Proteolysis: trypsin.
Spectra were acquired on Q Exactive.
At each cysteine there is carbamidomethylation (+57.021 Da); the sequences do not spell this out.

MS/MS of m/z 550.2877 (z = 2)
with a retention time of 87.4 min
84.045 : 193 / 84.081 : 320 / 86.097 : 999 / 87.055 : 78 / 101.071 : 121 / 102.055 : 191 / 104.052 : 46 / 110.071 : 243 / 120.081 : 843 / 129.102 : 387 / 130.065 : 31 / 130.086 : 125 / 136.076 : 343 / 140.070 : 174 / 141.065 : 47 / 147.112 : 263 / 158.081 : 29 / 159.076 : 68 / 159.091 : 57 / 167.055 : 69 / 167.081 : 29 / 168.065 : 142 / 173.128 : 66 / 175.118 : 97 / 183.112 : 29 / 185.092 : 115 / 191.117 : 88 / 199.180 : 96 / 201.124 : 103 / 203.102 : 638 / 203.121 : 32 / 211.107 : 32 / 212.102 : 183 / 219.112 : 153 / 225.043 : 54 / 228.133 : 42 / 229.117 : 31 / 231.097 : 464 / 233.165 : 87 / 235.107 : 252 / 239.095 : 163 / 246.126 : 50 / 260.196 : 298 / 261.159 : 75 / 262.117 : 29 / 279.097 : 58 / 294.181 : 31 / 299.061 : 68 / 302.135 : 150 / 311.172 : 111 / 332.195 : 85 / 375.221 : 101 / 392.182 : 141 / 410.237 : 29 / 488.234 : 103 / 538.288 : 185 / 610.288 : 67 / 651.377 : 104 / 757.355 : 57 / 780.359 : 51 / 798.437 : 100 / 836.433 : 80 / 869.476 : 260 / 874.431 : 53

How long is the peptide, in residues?
A total of 9 residues.

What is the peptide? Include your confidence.
TEAFIYDLK, near certain

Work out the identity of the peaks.
* 86.097 = immonium L/I
* 120.081 = immonium F
* 203.102 = a2+
* 231.097 = b2+
* 129.102 = y1-H2O+
* 136.076 = immonium Y
* 84.081 = immonium K-NH3
* 260.196 = y2+
* 147.112 = y1+
* 869.476 = y7+
* 84.045 = immonium E-H2O
* 102.055 = immonium E
* 538.288 = y4+
* 219.112 = internal AF
* 302.135 = b3+
* 392.182 = internal IYD
* 130.086 = y1-NH3+
* 651.377 = y5+
* 201.124 = internal DL-CO
* 375.221 = y3+
* 798.437 = y6+
* 191.117 = internal AF-CO
* 233.165 = internal FI-CO
* 332.195 = internal AFI
* 261.159 = internal FI
* 279.097 = internal YD
* 229.117 = internal DL

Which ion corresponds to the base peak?
The peak at m/z 86.097 comes from immonium L/I, that is, the immonium ion of leucine or isoleucine.

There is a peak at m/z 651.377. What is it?
That's y5+ at m/z 651.377, in other words the last 5 residues (IYDLK), charge 1+.

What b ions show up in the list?
b2 and b3.